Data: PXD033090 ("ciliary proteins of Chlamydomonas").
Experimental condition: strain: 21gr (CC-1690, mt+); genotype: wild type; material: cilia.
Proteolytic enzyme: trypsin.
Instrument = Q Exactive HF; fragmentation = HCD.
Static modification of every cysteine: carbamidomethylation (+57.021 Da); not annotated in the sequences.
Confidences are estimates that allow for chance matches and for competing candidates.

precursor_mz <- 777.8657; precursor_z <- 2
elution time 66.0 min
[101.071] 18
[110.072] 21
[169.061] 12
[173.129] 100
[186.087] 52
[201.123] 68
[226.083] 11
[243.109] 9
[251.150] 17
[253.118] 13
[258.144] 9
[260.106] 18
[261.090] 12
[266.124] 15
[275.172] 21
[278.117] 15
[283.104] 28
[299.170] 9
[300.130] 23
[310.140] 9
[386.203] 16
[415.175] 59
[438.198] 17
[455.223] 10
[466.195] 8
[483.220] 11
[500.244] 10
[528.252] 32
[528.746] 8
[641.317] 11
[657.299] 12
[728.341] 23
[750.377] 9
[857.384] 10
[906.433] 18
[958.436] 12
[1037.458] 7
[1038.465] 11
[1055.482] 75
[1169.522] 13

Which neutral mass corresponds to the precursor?
It comes to 1553.717 Da, via (m/z − 1.00728) × 2.

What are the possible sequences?
SLGQNPTEAELHQM (confident, 99%)

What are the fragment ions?
ion	m/z
imm. Q	101.071
imm. H	110.072
a2	173.129
int(GQ)	186.087
b2	201.123
int(QN)	243.109
int(LH)	251.150
b3	258.144
y2-H2O	260.106
y2-NH3	261.090
int(HQ)	266.124
y2	278.117
int(LGQ)	299.170
int(GQN)	300.130
b4	386.203
y3	415.175
b5-NH3	483.220
b5	500.244
y4	528.252
int(PTEAEL)	641.317
y5	657.299
y6	728.341
y7	857.384
y8	958.436
y9-H2O	1037.458
y9-NH3	1038.465
y9	1055.482
y10	1169.522

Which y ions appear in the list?
y2, y3, y4, y5, y6, y7, y8, y9 and y10.

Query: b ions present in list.
b2, b3, b4 and b5.

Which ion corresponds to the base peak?
Assignment for m/z 173.129: a2, i.e. the first 2 residues (SL), charge 1+, minus CO.